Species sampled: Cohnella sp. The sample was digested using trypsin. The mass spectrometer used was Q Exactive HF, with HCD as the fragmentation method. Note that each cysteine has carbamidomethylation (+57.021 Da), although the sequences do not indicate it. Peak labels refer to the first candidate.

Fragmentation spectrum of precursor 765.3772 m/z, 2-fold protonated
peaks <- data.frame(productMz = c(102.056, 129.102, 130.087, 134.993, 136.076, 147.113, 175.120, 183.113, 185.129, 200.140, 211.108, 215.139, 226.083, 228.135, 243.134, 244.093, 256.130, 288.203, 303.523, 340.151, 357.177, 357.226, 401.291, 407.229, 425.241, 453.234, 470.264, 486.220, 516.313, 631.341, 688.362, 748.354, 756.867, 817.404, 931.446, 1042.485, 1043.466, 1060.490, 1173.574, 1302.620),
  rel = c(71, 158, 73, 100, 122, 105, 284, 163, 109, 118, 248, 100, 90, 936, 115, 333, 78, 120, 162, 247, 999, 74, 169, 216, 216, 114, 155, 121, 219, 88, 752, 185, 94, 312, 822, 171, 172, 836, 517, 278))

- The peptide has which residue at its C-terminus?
  R, arginine.

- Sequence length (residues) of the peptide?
  Its length is 13 residues.

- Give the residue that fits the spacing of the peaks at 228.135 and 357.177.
  Gap: 129.042 | Match: glutamate (E) | Residue mass: 129.043

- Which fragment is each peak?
  m/z 175.120: y1
m/z 288.203: y2
m/z 401.291: y3
m/z 516.313: y4
m/z 631.341: y5
m/z 688.362: y6
m/z 817.404: y7
m/z 931.446: y8
m/z 1060.490: y9
m/z 1173.574: y10
m/z 1302.620: y11
m/z 228.135: b2
m/z 357.177: b3
m/z 470.264: b4
m/z 1042.485: y9-18
m/z 1043.466: y9-17
m/z 211.108: b2-17
m/z 340.151: b3-17
m/z 453.234: b4-17
m/z 200.140: a2
m/z 756.867: precursor-17(2+)
m/z 215.139: int EL-28
m/z 226.083: int NE-18
m/z 243.134: int EL
m/z 244.093: int NE
m/z 486.220: int NELE
m/z 102.056: imm. E

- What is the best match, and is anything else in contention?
  LNELENEGDDLLR
How sure: 0.99

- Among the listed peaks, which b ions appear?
  b2, b3 and b4.

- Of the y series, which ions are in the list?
  y1, y2, y3, y4, y5, y6, y7, y8, y9, y10 and y11.

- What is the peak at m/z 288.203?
  The signal at m/z 288.203 corresponds to y2, namely the last 2 residues (LR), charge 1+.

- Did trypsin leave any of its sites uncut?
  The peptide contains none.